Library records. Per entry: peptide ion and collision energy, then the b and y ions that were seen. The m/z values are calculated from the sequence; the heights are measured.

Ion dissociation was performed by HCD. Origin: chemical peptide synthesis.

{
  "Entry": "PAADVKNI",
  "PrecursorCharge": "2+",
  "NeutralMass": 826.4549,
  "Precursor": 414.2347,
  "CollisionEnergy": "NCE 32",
  "mz": [132.1019, 169.0972, 240.1343, 246.1448, 291.6659, 348.6874, 355.1612, 374.2398, 454.2296, 473.3082, 588.3351, 659.3723, 696.3675, 730.4094],
  "abundance": [14, 62, 25, 22, 4, 10, 100, 34, 35, 13, 4, 12, 5, 18],
  "ann": ["y1", "b2", "b3", "y2", "b6(2+)", "b7(2+)", "b4", "y3", "b5", "y4", "y5", "y6", "b7", "y7"]
}

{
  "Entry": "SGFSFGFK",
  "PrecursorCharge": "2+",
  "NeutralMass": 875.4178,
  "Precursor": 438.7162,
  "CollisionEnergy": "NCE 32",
  "mz": [145.0608, 147.1128, 292.1292, 294.1812, 351.2027, 366.6894, 379.1612, 498.2711, 585.3031, 732.3715, 789.3930],
  "abundance": [34, 33, 38, 25, 50, 2, 5, 44, 100, 45, 32],
  "ann": ["b2", "y1", "b3", "y2", "y3", "y6(2+)", "b4", "y4", "y5", "y6", "y7"]
}

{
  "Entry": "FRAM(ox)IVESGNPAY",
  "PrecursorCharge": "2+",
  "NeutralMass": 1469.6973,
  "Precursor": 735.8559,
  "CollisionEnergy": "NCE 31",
  "mz": [182.0812, 253.1183, 304.1768, 350.1711, 367.7045, 432.2258, 464.2140, 475.7419, 504.2526, 522.2493, 561.2740, 609.8004, 635.3334, 645.3190, 734.4018, 863.4444, 950.4764, 1007.4979, 1121.5408, 1289.6307],
  "abundance": [6, 12, 4, 80, 3, 3, 2, 3, 2, 4, 9, 9, 10, 3, 19, 20, 6, 15, 100, 2],
  "ann": ["y1", "y2", "b2", "y3", "b6(2+)", "b7(2+)", "y4", "b8(2+)", "b9(2+)", "b4", "b10(2+)", "b11(2+)", "b5", "b12(2+)", "b6", "b7", "b8", "b9", "b10", "b12"]
}

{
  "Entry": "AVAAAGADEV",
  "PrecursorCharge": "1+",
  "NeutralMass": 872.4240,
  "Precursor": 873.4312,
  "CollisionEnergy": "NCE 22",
  "mz": [171.1128, 242.1499, 247.1288, 313.1870, 362.1558, 384.2242, 433.1929, 441.2456, 490.2144, 512.2827, 561.2515, 627.3097, 632.2886, 703.3257, 756.3522],
  "abundance": [1, 8, 2, 29, 4, 58, 2, 46, 29, 85, 67, 65, 49, 38, 100],
  "ann": ["b2", "b3", "y2", "b4", "y3", "b5", "y4", "b6", "y5", "b7", "y6", "b8", "y7", "y8", "b9"]
}

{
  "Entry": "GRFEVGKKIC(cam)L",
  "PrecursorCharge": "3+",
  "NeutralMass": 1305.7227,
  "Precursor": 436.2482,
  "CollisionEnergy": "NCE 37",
  "mz": [132.1019, 214.1299, 245.6241, 292.1326, 359.7177, 361.1983, 405.2166, 451.7640, 490.2408, 508.3060, 533.3116, 588.3214, 589.3093, 646.3307, 661.4066, 718.4280, 774.4257, 902.5207],
  "abundance": [11, 23, 5, 15, 2, 22, 2, 6, 100, 11, 9, 5, 10, 13, 3, 10, 21, 5],
  "ann": ["y1", "b2", "b4(2+)", "y2", "y6(2+)", "b3", "y3", "b8(2+)", "b4", "b9(2+)", "y4", "b10(2+)", "b5", "b6", "y5", "y6", "b7", "b8"]
}

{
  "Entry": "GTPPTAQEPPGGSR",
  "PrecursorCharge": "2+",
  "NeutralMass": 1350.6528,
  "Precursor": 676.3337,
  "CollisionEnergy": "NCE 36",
  "mz": [175.1190, 376.1939, 414.2039, 473.2467, 548.7727, 570.2994, 597.2991, 699.3420, 827.4006, 898.4377, 999.4854, 1096.5382, 1193.5909],
  "abundance": [3, 1, 1, 4, 17, 52, 100, 10, 11, 13, 12, 24, 2],
  "ann": ["y1", "y4", "y8(2+)", "y5", "y11(2+)", "y6", "y12(2+)", "y7", "y8", "y9", "y10", "y11", "y12"]
}

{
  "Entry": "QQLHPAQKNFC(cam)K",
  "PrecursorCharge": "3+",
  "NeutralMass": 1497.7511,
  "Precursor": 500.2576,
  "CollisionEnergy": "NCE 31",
  "mz": [147.1128, 257.1244, 307.1435, 348.6785, 412.7078, 448.2263, 454.2119, 496.7527, 507.2674, 565.2822, 568.2548, 621.8242, 675.3573, 676.8300, 685.8535, 696.3497, 803.4158, 824.4083, 895.4454, 992.4982],
  "abundance": [12, 4, 14, 4, 2, 6, 11, 100, 5, 24, 23, 9, 3, 7, 4, 16, 3, 13, 10, 24],
  "ann": ["y1", "b2", "y2", "y5(2+)", "y6(2+)", "y7(2+)", "y3", "y8(2+)", "b4", "y9(2+)", "y4", "y10(2+)", "b6", "b11(2+)", "y11(2+)", "y5", "b7", "y6", "y7", "y8"]
}

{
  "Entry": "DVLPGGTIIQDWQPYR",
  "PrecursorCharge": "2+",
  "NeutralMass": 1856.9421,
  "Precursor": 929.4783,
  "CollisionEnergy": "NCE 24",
  "mz": [215.1026, 328.1867, 435.2350, 563.2936, 640.3301, 749.3729, 753.4141, 765.8886, 822.4307, 864.3999, 866.4982, 992.4584, 1105.5425, 1218.6266, 1423.7216, 1530.7699],
  "abundance": [10, 4, 11, 3, 1, 3, 2, 100, 14, 3, 1, 5, 5, 2, 1, 7],
  "ann": ["b2", "b3", "y3", "y4", "b7", "y5", "b8", "y13(2+)", "y14(2+)", "y6", "b9", "y7", "y8", "y9", "b13", "y13"]
}

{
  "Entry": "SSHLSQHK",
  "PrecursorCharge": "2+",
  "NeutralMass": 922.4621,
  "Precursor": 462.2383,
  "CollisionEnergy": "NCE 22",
  "mz": [147.1128, 175.0713, 284.1717, 312.1302, 375.2063, 389.1855, 412.2303, 418.7223, 425.2143, 499.2623, 512.2463, 612.3464, 640.3049, 749.4053, 777.3638],
  "abundance": [21, 3, 10, 23, 100, 10, 2, 16, 18, 27, 3, 33, 3, 9, 12],
  "ann": ["y1", "b2", "y2", "b3", "y6(2+)", "b7(2+)", "y3", "y7(2+)", "b4", "y4", "b5", "y5", "b6", "y6", "b7"]
}

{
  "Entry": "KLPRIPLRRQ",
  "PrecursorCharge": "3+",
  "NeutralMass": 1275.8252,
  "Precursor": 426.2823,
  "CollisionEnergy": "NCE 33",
  "mz": [147.0764, 242.1863, 518.3303],
  "abundance": [29, 14, 100],
  "ann": ["y1", "b2", "y8(2+)"]
}

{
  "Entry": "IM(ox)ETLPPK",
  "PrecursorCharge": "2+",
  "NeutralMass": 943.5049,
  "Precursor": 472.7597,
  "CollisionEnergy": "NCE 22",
  "mz": [147.1128, 244.1656, 261.1267, 341.2183, 390.1693, 416.2177, 454.3024, 491.2170, 555.3501, 604.3011, 684.3926, 701.3538, 798.4066, 831.4280],
  "abundance": [7, 20, 38, 95, 11, 31, 8, 15, 15, 26, 100, 5, 4, 54],
  "ann": ["y1", "y2", "b2", "y3", "b3", "y7(2+)", "y4", "b4", "y5", "b5", "y6", "b6", "b7", "y7"]
}

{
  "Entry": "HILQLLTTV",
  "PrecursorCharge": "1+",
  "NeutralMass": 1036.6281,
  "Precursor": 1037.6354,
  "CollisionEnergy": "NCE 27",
  "mz": [251.1503, 364.2343, 492.2929, 605.3770, 674.4083, 718.4610, 787.4924, 819.5087, 920.5564],
  "abundance": [17, 20, 40, 83, 9, 100, 13, 62, 39],
  "ann": ["b2", "b3", "b4", "b5", "y6", "b6", "y7", "b7", "b8"]
}

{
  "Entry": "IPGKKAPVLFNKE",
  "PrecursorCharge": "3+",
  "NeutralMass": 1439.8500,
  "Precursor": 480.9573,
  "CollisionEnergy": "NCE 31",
  "mz": [148.0604, 211.1441, 269.1370, 276.1554, 325.6790, 390.1983, 396.2605, 423.7396, 452.8026, 523.3057, 537.2667, 583.3582, 587.3531, 595.3926, 615.8639, 650.3508, 664.3903, 749.4192, 791.5138, 846.4720, 917.5091, 1045.6040],
  "abundance": [34, 8, 2, 18, 3, 20, 34, 13, 3, 5, 34, 3, 3, 5, 26, 34, 100, 5, 10, 13, 7, 5],
  "ann": ["y1", "b2", "y4(2+)", "y2", "y5(2+)", "y3", "b4", "y7(2+)", "b9(2+)", "y9(2+)", "y4", "b11(2+)", "y10(2+)", "b6", "y11(2+)", "y5", "y12(2+)", "y6", "b8", "y7", "y8", "y9"]
}